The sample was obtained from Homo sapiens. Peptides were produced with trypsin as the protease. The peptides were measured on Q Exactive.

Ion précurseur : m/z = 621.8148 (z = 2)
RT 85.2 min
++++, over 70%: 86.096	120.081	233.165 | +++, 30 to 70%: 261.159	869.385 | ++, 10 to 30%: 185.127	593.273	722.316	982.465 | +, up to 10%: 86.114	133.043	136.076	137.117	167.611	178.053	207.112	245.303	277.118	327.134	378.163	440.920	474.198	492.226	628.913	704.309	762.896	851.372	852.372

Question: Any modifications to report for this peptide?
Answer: Yes: carbamidomethylation on C8 and a heavy SILAC label on R9.

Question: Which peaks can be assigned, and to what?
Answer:
ion	m/z
Imm-F	120.081
a2	233.165
Imm-L/I	86.096
b2	261.159
y6	869.385
y7	982.465
y5	722.316
y4	593.273
y1	185.127
FE internal	277.118
y3	492.226
y5-H2O	704.309
FET internal	378.163
y6-H2O	851.372
Imm-C(cam)	133.043

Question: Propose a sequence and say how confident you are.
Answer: LFIFETFC(+57.02)R(+10.01) (confidence 0.99)

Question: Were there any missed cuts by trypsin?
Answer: No site was missed.